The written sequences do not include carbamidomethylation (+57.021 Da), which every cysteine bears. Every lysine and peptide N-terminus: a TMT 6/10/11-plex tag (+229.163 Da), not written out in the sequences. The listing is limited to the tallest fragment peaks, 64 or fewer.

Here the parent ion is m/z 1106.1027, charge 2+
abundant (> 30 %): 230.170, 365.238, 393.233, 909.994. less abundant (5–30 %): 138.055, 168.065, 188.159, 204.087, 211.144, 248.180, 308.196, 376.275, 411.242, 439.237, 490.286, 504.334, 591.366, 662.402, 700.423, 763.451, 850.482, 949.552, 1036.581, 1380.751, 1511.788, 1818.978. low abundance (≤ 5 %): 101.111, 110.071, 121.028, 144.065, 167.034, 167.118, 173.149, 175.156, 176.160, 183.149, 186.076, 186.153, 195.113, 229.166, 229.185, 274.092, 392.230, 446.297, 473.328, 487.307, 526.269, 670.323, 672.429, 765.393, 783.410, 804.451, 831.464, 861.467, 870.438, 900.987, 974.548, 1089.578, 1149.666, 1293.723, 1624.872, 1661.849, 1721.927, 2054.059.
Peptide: YPPLMSGSLSVSTASQK
Probability: 0.99
PTMs: only the fixed ones; Chemical formula: C92[13C]8H165N21[15N]2O30S; Monoisotopic mass: 2210.2023 Da; Mass error: -5.2 ppm; Cleavages seen: 15 of 16; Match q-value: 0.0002; Protein match: Ependymin (LOC100699761, I3KPN7); Precursor neutral mass: 2210.191 Da; Order taken from the database: G7-S8
Peak labels:
167.118: int. PP-CO
183.149: int. PL-CO
195.113: int. PP
211.144: int. PL
230.170: cleaved tag
308.196: int. PPL
365.238: a(1)
376.275: y(1)
393.233: b(1)
439.237: int. PPLM
487.307: y(2)-NH3
490.286: b(2)
504.334: y(2)
526.269: int. PPLMS
591.366: y(3)
662.402: y(4)
672.429: a(4)
700.423: b(4)
763.451: y(5)
831.464: b(5)
850.482: y(6)
861.467: y(15)^2
900.987: y(16)-H2O^2
909.994: y(16)^2
949.552: y(7)
1036.581: y(8)
1149.666: y(9)
1293.723: y(11)
1380.751: y(12)
1511.788: y(13)
1624.872: y(14)
1721.927: y(15)
1818.978: y(16)

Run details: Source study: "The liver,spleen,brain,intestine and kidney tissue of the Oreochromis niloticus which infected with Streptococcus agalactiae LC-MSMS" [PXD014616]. The sample is from Oreochromis niloticus niloticus. The protease here was trypsin. Measured on Q Exactive (HCD).